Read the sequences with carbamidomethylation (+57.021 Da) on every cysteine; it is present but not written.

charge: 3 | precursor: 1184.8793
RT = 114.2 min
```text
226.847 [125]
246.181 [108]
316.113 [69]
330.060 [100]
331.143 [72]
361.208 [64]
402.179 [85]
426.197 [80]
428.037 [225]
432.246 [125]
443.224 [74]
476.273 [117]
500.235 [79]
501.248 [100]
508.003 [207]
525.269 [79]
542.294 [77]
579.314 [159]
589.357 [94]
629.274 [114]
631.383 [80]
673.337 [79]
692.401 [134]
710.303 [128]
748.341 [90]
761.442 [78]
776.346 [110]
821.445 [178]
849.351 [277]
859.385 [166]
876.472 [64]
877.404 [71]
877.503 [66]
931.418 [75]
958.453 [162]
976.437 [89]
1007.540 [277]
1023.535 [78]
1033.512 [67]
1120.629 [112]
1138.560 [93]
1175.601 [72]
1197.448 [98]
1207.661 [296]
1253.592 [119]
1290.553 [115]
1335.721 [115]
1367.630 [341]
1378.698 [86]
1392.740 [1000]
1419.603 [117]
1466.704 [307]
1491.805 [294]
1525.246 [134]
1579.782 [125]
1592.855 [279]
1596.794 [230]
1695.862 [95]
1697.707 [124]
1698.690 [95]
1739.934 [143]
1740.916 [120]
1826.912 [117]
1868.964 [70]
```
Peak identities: 331.14 b3 | 402.18 b4 | 476.27 y4 | 501.25 b5 | 589.36 y5 | 710.30 b13(2+) | 761.44 y7 | 849.35 b15(2+) | 876.47 y8 | 1023.54 y9 | 1138.56 y10 | 1253.59 y11 | 1290.55 b12 | 1367.63 y12 | 1419.60 b13 | 1466.70 y13 | 1579.78 y14 | 1697.71 b15
Suggested sequence: MAQAVAEMSHYAEYDYLIVNDDFDTALTDLK (prob. 99%)
PTMs: none | Elemental formula: C157H234N36O54S2 | Backbone bonds with an ion: 16 of 30 | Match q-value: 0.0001 | From protein: Guanylate kinase (gmk, Q8XD88) | Position in protein: 150-180 | Protein's organism: Escherichia coli
Likely co-fragmented peptide: LAEGEEFTVGQSISVELFADVK, charge 2, m/z 1184.60; its peaks: 246.18 y2 | 361.21 y3 | 432.25 y4 | 500.24 b5 | 579.31 y5 | 629.27 b6 | 692.40 y6 | 776.35 b7 | 821.45 y7 | 1007.54 y9 | 1120.63 y10 | 1207.66 y11 | 1335.72 y12 | 1392.74 y13 | 1491.81 y14 | 1592.86 y15 | 1868.96 y17

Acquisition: The sample was obtained from Escherichia coli. Protease for the digest: trypsin. These are HCD spectra.